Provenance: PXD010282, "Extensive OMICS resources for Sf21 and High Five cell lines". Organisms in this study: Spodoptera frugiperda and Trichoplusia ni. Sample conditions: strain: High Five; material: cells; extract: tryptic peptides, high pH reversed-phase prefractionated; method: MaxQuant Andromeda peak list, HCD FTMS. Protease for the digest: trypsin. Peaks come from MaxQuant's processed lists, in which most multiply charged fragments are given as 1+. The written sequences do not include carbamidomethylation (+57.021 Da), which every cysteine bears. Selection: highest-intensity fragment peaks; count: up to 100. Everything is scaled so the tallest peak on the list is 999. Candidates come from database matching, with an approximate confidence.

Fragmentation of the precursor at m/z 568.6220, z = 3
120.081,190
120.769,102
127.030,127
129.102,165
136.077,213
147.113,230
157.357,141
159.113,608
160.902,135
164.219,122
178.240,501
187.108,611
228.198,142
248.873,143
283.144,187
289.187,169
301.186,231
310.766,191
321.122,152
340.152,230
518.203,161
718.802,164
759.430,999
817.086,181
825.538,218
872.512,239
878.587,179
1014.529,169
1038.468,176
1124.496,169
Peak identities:
* 147.11 = y1 +K
* 289.19 = y3 +AA
* 759.43 = y7
* 872.51 = y8 +I
* 187.11 = b2 +SV
* 129.10 = y1-18
* 159.11 = a2
Leading candidate: SVQMEEQIDELIAAK, high, 90%
Precursor mass error: -0.3 ppm; Explained intensity: 42%; Backbone bonds with an ion: 5 of 14; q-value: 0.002; Taxon: Trichoplusia ni; Neutral mass: 1702.844 Da